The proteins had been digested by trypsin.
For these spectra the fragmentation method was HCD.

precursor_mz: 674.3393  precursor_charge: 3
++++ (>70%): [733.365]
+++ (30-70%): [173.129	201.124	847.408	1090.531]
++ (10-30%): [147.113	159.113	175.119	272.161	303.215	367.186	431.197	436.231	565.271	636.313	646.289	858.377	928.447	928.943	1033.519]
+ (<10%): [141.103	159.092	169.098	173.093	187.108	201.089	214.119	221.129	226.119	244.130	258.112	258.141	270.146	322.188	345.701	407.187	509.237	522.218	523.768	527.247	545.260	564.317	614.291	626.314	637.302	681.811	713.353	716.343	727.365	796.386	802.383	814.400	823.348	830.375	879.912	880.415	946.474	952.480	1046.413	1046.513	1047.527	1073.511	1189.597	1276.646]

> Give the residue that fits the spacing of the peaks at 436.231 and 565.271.
The step is 129.040; glutamate (E) has residue mass 129.043 and matches it.

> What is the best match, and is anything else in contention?
SLAEGSVTSVGSVNPAENFR
Estimated probability: 0.99
Lower-ranked matches: none close

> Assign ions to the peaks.
- int PA-28, 141.103
- int SV-28, 159.113
- int PA, 169.098
- int AE-28, 173.093
- a2, 173.129
- y1, 175.119
- int SV, 187.108
- int AE, 201.089
- b2, 201.124
- int VN, 214.119
- int GSV-18, 226.119
- int GSV, 244.130
- int AEG, 258.112
- b3, 272.161
- y2, 322.188
- y6(2+), 367.186
- y3, 436.231
- b6-18, 527.247
- b6, 545.260
- y4, 565.271
- b7-18, 626.314
- y5, 636.313
- y6-17, 716.343
- b8-18, 727.365
- y6, 733.365
- b9-18, 814.400
- y7-17, 830.375
- y7, 847.408
- y8, 946.474
- y9, 1033.519
- y10-17, 1073.511
- y10, 1090.531
- y11, 1189.597

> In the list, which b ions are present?
b2, b3 and b6.

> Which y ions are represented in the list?
y1, y2, y3, y4, y5, y6, y7, y8, y9, y10 and y11.

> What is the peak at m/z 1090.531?
It is y10 at m/z 1090.531: the last 10 residues (GSVNPAENFR), charge 1+.

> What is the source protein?
X-ray repair cross-complementing protein 5 (XRCC5, P13010), residues 580 to 599.